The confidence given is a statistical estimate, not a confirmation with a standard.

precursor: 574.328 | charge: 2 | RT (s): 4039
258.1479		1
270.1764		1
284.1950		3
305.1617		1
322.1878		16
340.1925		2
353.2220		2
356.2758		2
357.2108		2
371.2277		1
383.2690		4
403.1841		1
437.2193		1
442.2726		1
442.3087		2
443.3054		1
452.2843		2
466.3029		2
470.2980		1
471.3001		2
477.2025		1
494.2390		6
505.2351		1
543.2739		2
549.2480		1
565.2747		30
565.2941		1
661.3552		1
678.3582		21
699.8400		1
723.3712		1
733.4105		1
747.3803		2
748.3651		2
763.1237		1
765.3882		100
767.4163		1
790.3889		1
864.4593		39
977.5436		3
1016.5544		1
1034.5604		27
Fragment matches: 322.1878 y2 +FR | 437.2193 y3 +D | 494.2390 y4 +G | 565.2747 y5 +A | 678.3582 y6 +I | 765.3882 y7 +S | 864.4593 y8 +V | 977.5436 y9 +L | 1034.5604 y10 +G | 284.1950 b3 +IGL | 383.2690 b4 +V | 470.2980 b5 +S | 305.1617 y2-NH3 | 747.3803 y7-H2O | 748.3651 y7-NH3 | 1016.5544 y10-H2O | 452.2843 b5-H2O | 371.2277 internal-VSIA
Sequence: IGLVSIAGDFR [near certain, 99%]
PTMs: none
Elemental formula: C52H86N14O15
Calculated monoisotopic mass: 1146.6397 Da
Matched intensity: 88%

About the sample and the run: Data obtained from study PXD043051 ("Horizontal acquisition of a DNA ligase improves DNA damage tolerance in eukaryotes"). The biological source of the sample is Adineta vaga. Experimental condition: material: whole animal soluble protein extract. The digesting enzyme was trypsin. Data were collected on timsTOF Pro.